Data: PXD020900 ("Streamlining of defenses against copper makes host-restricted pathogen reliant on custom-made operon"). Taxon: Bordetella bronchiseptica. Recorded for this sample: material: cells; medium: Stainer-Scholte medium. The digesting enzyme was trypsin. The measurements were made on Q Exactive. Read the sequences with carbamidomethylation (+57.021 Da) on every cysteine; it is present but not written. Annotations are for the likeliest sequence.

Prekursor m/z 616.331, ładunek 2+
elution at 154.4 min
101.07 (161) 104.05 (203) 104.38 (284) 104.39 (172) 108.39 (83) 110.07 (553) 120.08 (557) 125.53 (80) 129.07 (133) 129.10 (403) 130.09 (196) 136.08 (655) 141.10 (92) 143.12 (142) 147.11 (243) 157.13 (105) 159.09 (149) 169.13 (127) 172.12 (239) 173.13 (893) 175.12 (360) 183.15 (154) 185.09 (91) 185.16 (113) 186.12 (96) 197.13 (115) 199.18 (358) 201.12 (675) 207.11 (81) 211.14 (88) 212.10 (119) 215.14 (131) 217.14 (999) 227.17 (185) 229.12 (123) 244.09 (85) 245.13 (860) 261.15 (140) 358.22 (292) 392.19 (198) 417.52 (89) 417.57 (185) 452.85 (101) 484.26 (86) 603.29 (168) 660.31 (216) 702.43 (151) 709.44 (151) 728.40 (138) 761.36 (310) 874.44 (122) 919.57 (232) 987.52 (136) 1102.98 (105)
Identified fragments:
- 104.05: M immonium
- 129.10: y1-H2O
- 130.09: y1-NH3
- 147.11: y1
- 186.12: y2-H2O
- 217.14: a2
- 245.13: b2
- 261.15: y3
- 358.22: b3
- 392.19: y4
- 603.29: y6
- 660.31: y7
- 761.36: y8
- 874.44: y9
- 987.52: y10
Candidates:
  MLLITGPNMGGK - 0.99
Formula: C53H94N14O15S2
Theoretical neutral mass: 1230.6465 Da
Intensity explained: 35%
Backbone bonds with an ion: 8 of 11
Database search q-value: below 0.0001
Order not shown by the fragments: M1-L2, P7-N8